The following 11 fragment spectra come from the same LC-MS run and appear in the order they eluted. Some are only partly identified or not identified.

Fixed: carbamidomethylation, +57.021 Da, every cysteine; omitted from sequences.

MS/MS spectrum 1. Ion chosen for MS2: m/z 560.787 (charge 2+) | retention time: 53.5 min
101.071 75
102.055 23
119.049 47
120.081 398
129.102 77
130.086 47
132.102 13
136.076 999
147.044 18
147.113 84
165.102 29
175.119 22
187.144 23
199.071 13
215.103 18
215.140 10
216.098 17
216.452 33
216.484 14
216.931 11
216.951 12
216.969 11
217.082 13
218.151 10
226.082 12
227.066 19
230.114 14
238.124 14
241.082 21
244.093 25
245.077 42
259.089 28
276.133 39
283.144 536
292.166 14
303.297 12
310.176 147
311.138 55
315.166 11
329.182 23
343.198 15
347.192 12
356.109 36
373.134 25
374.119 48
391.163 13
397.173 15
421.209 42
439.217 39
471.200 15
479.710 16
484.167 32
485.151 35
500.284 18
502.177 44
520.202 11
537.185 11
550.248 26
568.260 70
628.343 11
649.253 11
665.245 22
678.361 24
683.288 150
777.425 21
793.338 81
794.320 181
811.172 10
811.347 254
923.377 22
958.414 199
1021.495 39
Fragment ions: 120.08 immonium F; 147.11 y1; 129.10 y1-H2O; 101.07 immonium Q; 130.09 y1-NH3; 1021.50 y9; 678.36 y6; 102.06 immonium E; 777.43 y7; 215.10 b2; 218.15 y2
Potential peptides:
  VN[Deamidated]EVNQFAAK	70%

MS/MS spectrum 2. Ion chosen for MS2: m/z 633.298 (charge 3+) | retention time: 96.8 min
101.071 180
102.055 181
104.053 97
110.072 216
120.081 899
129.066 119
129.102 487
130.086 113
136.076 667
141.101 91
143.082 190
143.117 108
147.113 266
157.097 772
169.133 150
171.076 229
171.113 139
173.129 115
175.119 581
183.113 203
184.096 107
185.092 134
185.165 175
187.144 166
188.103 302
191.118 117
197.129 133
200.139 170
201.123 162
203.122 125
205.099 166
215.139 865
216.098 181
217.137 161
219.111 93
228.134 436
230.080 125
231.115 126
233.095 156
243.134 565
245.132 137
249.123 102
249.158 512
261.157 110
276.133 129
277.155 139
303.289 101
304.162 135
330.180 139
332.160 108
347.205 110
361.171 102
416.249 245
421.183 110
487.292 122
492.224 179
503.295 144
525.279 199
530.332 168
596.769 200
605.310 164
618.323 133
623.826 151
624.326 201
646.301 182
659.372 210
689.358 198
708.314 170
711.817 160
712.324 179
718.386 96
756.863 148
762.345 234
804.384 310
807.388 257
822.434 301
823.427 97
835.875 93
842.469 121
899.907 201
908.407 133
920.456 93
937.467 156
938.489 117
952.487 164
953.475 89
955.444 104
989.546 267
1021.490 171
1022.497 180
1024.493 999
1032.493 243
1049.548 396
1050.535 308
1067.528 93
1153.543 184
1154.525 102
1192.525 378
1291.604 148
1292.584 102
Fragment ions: 120.08 immonium F; 157.10 b2; 175.12 y1; 129.10 a2; 228.13 b3; 1192.53 y9; 804.38 y7; 1032.49 y8; 762.35 y12(2+); 899.91 y15(2+); 596.77 y9(2+); 689.36 y6; 646.30 y10(2+); 102.06 immonium E; 712.32 y11(2+) M+1; 200.14 a3; 711.82 y11(2+); 1291.60 y10; 503.30 y4; 618.32 y5; 276.13 int(GAF); 104.05 immonium M; 835.88 y13(2+)
Potential peptides:
  VGAFTMVCK[Succinyl]DADEAKR	90%
Modified residues: succinylation on K9
Elemental formula: C79H128N22O28S2
Protein match: Aspartate aminotransferase, mitochondrial (GOT2, P00505)
Residues: 288-303
Species: Homo sapiens

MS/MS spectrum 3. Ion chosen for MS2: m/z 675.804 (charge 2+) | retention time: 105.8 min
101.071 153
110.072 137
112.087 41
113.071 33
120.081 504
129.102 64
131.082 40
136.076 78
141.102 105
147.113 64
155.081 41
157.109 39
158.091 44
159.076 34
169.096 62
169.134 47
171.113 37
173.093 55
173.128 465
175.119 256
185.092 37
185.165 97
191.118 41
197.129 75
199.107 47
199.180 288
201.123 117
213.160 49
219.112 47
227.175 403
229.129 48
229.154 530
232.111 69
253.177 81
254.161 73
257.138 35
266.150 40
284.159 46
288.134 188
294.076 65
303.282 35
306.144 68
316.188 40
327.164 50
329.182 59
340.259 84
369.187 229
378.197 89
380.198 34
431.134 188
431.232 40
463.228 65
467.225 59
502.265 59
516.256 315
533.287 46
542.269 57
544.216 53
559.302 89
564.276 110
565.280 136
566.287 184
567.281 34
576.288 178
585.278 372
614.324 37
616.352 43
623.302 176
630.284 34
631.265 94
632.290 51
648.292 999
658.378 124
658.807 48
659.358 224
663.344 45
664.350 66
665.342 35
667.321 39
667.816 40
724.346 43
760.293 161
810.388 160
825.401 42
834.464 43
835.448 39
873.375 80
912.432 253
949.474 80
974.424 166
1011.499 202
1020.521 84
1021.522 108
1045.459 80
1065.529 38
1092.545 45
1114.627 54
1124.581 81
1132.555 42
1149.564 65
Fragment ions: 120.08 immonium F; 431.13 y3; 288.13 b3-H2O; 974.42 y8; 760.29 y6; 110.07 immonium H; 1045.46 y9; 873.38 y7; 306.14 b3; 294.08 y2; 544.22 y4; 131.08 a2; 159.08 b2
Potential peptides:
  GTFATLSELHCD	95%
Modified residues: only the fixed ones
Elemental formula: C57H87N15O21S
Protein match: Hemoglobin subunit beta (HBB, P68871)
Residues: 84-95
Species: Homo sapiens

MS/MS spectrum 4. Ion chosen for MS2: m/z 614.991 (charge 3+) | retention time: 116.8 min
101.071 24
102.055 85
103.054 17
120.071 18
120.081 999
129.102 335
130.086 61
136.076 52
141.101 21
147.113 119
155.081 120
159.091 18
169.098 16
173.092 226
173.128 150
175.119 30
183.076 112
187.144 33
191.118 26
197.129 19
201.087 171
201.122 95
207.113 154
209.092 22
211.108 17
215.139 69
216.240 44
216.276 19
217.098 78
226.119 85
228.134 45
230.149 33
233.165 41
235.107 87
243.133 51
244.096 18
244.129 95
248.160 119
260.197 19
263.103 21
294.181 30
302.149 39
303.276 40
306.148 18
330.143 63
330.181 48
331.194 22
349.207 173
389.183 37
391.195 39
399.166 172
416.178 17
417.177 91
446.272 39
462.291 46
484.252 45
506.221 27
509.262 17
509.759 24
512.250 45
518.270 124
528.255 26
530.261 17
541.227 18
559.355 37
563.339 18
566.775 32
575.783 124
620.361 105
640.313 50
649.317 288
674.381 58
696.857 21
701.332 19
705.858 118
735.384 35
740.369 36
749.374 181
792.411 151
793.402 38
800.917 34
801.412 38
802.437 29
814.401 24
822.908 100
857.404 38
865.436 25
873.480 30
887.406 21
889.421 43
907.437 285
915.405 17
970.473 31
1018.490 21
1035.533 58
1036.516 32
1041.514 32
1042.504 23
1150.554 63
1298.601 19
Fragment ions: 792.41 y14-NH3(2+); 102.06 immonium E; 215.14 a2; 674.38 y6; 243.13 b2; 512.25 b9-H2O(2+); 446.27 y4; 857.40 b7; 801.41 y14(2+) M+1; 559.36 y5; 800.92 y14(2+); 1041.51 b9; 970.47 b8; 175.12 y1; 873.48 y8; 802.44 y7; 865.44 y15(2+); 101.07 immonium Q
Potential peptides:
  LEVERDN[Deamidated]LAQDLATVR	85%
Modified residues: deamidation on N7
Elemental formula: C77H131N23O29
Protein match: Glial fibrillary acidic protein (GFAP, P14136)
Residues: 137-152
Species: Homo sapiens

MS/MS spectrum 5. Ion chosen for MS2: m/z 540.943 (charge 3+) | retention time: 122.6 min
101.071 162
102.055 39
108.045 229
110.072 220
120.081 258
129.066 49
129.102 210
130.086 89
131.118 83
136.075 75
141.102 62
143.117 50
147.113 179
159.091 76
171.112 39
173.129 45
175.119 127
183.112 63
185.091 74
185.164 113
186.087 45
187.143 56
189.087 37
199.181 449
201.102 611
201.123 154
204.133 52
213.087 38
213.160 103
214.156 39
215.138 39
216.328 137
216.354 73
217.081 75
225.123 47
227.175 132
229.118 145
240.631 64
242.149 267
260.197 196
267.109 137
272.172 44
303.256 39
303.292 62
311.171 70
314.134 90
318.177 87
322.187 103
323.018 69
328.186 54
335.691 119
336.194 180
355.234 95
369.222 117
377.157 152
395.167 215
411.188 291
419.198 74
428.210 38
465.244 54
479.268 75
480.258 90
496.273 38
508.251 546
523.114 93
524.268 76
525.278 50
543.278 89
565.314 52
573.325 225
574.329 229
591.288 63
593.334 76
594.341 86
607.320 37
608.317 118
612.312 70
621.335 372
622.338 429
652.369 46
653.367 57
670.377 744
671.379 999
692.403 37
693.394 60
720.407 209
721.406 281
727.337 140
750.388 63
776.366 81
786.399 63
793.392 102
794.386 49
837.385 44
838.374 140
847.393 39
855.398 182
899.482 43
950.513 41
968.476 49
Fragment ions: 242.15 b2; 120.08 immonium F; 101.07 immonium Q; 175.12 y1; 608.32 y4; 322.19 y2; 793.39 y6; 355.23 b3; 776.37 y6-NH3; 159.09 immonium W; 479.27 y3; 591.29 y4-NH3; 225.12 b2-NH3; 102.06 immonium E; 214.16 a2
Potential peptides:
  LQIWDTAGQER[Deamidated]FR	25%
  LQLWDTAGQER[Deamidated]FR	10%
These differ only by I and L, which have the same mass.

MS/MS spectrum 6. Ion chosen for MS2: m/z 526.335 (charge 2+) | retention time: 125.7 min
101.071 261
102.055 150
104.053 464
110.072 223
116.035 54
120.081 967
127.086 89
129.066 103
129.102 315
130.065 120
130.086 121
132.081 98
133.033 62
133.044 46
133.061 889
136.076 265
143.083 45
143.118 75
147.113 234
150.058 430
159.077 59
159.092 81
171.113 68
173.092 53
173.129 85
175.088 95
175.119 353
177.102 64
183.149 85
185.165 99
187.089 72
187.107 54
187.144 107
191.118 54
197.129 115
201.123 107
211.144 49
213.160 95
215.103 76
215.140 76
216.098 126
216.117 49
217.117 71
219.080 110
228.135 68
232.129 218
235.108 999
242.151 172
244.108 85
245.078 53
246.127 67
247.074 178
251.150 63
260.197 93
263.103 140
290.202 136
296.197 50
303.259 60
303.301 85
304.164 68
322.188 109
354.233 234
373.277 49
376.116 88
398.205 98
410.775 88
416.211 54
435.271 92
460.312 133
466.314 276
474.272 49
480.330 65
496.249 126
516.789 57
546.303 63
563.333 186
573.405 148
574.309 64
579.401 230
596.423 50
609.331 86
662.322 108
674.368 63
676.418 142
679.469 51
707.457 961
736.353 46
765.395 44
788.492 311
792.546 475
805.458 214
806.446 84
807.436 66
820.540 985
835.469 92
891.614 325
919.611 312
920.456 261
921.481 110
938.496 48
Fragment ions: 820.54 b7; 707.46 b6; 133.06 y1; 792.55 a7; 891.61 a8; 919.61 b8; 466.31 b4; 101.07 immonium Q; 354.23 b6(2+); 579.40 b5; 232.13 y2; 290.20 b5(2+); 460.31 b8(2+); 410.78 b7(2+); 215.10 y2-NH3; 116.04 y1-NH3
Potential peptides:
  RPLVLQLVN	95%
Modified residues: none
Elemental formula: C48H86N14O12
Protein match: Dynamin-1 (DNM1, Q05193)
Residues: 67-75
Species: Homo sapiens

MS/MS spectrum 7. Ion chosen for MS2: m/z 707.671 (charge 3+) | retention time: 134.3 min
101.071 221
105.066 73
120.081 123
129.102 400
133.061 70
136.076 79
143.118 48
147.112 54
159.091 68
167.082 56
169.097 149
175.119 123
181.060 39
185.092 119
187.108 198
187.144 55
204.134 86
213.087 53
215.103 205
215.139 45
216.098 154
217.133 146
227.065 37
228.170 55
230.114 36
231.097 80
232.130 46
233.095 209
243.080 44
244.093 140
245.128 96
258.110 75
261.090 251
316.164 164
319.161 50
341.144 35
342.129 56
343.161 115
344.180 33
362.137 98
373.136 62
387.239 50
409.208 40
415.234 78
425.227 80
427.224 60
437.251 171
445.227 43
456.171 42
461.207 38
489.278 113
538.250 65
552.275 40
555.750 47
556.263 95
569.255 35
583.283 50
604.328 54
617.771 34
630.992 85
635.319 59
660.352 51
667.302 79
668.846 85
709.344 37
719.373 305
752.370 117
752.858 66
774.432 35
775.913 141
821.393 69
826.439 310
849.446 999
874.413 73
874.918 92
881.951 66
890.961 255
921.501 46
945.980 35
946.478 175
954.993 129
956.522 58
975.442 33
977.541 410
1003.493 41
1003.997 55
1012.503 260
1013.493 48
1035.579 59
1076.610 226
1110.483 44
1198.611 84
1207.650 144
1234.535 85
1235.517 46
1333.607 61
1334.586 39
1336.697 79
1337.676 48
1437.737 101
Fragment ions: 129.10 y1-H2O; 261.09 b2; 101.07 immonium Q; 233.10 a2; 187.11 y2-NH3; 120.08 immonium F; 752.37 y14(2+); 874.92 y16(2+) M+1; 204.13 y2; 1234.54 y11; 136.08 immonium Y; 667.30 y12(2+); 874.41 y16(2+); 1333.61 y12; 147.11 y1; 319.16 y3; 583.28 y16(3+); 1013.49 b10-H2O; 243.08 b2-H2O; 709.34 y6; 617.77 y11(2+); 975.44 y8
Potential peptides:
  EMIPFAVVGSDHEYQVN[Deamidated]GK	95%
Modified residues: deamidation on N17
Elemental formula: C94H141N23O31S
Protein match: Septin-9 (SEPTIN9, Q9UHD8)
Residues: 493-511
Species: Homo sapiens

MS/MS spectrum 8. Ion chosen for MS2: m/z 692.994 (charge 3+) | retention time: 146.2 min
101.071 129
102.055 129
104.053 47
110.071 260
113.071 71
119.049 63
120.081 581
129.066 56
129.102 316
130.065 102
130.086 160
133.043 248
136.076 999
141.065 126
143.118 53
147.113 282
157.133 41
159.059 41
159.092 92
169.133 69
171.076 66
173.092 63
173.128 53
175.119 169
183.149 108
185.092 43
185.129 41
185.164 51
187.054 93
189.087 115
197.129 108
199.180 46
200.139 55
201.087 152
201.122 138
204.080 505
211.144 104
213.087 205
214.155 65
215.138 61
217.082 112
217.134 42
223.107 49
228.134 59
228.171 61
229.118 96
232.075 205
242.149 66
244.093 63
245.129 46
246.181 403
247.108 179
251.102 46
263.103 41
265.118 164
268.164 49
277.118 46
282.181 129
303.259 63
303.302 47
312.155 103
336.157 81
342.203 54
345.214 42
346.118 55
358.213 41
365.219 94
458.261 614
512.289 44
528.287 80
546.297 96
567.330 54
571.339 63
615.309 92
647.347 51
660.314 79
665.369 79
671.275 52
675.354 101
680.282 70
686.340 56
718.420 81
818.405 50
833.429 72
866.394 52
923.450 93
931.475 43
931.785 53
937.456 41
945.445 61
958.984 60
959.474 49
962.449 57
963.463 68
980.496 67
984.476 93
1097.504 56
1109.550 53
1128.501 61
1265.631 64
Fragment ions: 458.26 y4; 120.08 immonium F; 204.08 a2; 246.18 y2; 129.10 y1-H2O; 147.11 y1; 110.07 immonium H; 133.04 a1; 232.08 b2; 130.09 y1-NH3; 102.06 immonium E; 312.16 int(PDV); 923.45 y16(2+); 718.42 y6; 833.43 y7; 680.28 b12(2+); 963.46 y8-NH3; 980.50 y8; 1265.63 y11; 571.34 y5; 228.17 y2-H2O; 958.98 y17(2+); 346.12 b3; 1109.55 y9; 671.28 b12-H2O(2+); 358.21 int(FIP)
Potential peptides:
  CANETVHGVEFDFIPDVK	99%
Modified residues: only the fixed ones
Elemental formula: C92H137N23O30S
Protein match: Phosphoserine aminotransferase (PSAT1, Q9Y617)
Residues: 152-169
Species: Homo sapiens

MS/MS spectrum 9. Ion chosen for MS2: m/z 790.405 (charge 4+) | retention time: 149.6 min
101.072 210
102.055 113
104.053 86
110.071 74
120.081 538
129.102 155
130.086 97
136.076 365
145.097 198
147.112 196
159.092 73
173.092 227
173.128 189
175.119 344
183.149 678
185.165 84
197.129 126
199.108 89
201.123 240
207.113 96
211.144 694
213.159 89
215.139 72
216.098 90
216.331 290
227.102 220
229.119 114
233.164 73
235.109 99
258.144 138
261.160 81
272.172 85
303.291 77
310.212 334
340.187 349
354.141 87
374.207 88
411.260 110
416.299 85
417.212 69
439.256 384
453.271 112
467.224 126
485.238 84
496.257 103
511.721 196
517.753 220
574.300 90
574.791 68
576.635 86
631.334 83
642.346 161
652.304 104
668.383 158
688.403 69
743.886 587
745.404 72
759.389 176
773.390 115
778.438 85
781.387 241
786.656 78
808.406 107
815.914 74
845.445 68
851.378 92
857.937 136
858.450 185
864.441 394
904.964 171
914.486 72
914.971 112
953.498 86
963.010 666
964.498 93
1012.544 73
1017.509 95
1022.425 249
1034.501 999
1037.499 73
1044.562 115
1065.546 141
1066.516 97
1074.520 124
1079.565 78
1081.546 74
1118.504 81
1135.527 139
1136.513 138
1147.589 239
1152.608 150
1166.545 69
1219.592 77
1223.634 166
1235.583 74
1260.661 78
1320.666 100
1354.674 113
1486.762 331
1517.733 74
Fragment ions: 1034.50 y9; 963.01 y17(2+); 743.89 y13(2+); 439.26 int(PIVE); 136.08 immonium Y; 340.19 int(PEI); 175.12 y1; 310.21 int(IVP); 1486.76 y13; 1022.43 b9; 1147.59 y10; 517.75 y9(2+); 101.07 immonium Q; 642.35 y17(3+); 668.38 y5; 1135.53 b10; 857.94 y15(2+); 102.06 immonium E; 453.27 int(PEIL); 808.41 y14(2+); 496.26 y13(3+); 235.11 b2; 207.11 a2; 851.38 b7; 574.30 y10(2+); 416.30 y3; 1118.50 b10-NH3; 1260.66 y11; 110.07 immonium H; 1012.54 y18(2+); 914.49 y16(2+); 417.21 b4-H2O
Potential peptides:
  YASICQQNGIVPIVEPEILPD[Dehydrated]GDHDLKR	45%
  YASICQQNGIVPIVEPEILPDGD[Dehydrated]HDLKR	40%
Same sequence; the site is what is uncertain.

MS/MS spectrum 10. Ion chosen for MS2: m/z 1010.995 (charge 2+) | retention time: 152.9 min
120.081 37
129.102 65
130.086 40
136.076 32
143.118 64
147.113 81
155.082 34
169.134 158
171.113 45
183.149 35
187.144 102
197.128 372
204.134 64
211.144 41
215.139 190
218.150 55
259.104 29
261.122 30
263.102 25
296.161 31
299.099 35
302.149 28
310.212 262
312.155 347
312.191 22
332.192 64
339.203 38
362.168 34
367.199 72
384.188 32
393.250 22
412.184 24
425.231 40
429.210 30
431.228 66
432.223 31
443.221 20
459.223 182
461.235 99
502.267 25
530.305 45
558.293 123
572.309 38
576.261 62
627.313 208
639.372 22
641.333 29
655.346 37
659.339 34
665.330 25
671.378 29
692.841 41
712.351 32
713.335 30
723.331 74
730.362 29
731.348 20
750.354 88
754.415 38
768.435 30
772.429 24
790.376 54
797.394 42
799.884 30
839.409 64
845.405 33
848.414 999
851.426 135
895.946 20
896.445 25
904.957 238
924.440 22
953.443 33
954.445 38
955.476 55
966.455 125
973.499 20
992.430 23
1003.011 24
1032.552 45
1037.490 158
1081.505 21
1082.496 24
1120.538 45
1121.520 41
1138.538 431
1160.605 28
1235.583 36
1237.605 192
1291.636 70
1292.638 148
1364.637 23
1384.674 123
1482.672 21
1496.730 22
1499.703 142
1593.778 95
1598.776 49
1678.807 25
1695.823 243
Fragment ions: 627.31 y5; 147.11 y1; 367.20 y3; 1291.64 y10; 129.10 y1-H2O; 204.13 y2; 143.12 a2; 790.38 y6; 171.11 b2; 130.09 y1-NH3; 954.45 y7 M+1; 120.08 immonium F; 953.44 y7; 136.08 immonium Y; 429.21 b5; 412.18 b5-NH3; 1081.51 y8
Potential peptides:
  GLGNSPGFPLQYYPYYGK	90%
Modified residues: none
Elemental formula: C98H133N21O26
Protein match: Sodium/potassium-transporting ATPase subunit beta-1 (ATP1B1, P05026)
Residues: 231-248
Species: Homo sapiens

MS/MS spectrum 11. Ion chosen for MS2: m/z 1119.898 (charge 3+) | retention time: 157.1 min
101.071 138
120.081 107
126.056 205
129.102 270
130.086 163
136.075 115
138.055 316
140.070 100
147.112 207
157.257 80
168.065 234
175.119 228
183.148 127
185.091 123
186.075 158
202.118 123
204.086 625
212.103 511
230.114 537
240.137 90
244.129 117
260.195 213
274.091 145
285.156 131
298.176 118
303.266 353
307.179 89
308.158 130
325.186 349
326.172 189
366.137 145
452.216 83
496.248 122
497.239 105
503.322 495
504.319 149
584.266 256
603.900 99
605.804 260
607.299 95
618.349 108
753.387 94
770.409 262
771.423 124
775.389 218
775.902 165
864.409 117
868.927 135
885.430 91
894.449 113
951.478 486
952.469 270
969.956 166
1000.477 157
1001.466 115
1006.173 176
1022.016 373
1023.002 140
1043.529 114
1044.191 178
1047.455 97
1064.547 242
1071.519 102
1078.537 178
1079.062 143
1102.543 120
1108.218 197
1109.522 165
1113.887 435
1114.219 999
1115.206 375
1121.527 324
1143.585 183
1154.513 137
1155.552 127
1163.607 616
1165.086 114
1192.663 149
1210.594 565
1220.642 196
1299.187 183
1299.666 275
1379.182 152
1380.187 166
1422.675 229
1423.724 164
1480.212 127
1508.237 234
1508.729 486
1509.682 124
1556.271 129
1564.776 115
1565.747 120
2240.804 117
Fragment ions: 1114.22 parent-NH3(3+); 1163.61 y22(2+); 230.11 b2; 212.10 b2-H2O; 503.32 y5; 951.48 y9; 1508.73 y29(2+) M+1; 1113.89 parent-H2O(3+); 1022.02 y19(2+); 325.19 b3-H2O; 129.10 y1-H2O; 584.27 b6-NH3; 1064.55 y10; 1508.24 y29(2+); 775.39 y14(2+); 260.20 y2; 147.11 y1; 326.17 b3-NH3; 1299.19 y25(2+); 1078.54 y20(2+); 130.09 y1-NH3; 1379.18 y26(2+); 1192.66 y11; 101.07 a1; 285.16 int(IGN); 1556.27 y30-NH3(2+); 202.12 a2; 496.25 b5-H2O; 244.13 int(DK); 1564.78 y30(2+); 1043.53 y30(3+); 894.45 y8; 618.35 y6; 120.08 immonium F; 497.24 b5-NH3; 753.39 b15-H2O(2+)
Potential peptides:
  QTIGNSCGTIGLIHAVAN[Deamidated]NQDKLGFEDGSVLK	85%
  QTIGNSCGTIGLIHAVANN[Deamidated]QDKLGFEDGSVLK	10%
Same sequence; the site is what is uncertain.
Modified residues: deamidation on N18
Elemental formula: C143H233N41O50S
Protein match: Ubiquitin carboxyl-terminal hydrolase isozyme L1 (UCHL1, P09936)
Residues: 84-115
Species: Homo sapiens

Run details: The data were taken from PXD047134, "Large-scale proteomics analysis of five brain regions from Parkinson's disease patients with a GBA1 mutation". Species sampled: Homo sapiens. Non-targeted proteomics of post-mortem brain tissue from Parkinson's disease patients with a GBA1 mutation, idiopathic Parkinson's disease patients and matched controls. The study asks how protein levels and pathways differ between these groups across five brain regions. Sample conditions: material: brain tissue; clinical group: idiopathic Parkinson's disease. The proteins had been digested by trypsin. How were the spectra acquired? On Q Exactive HF, using HCD.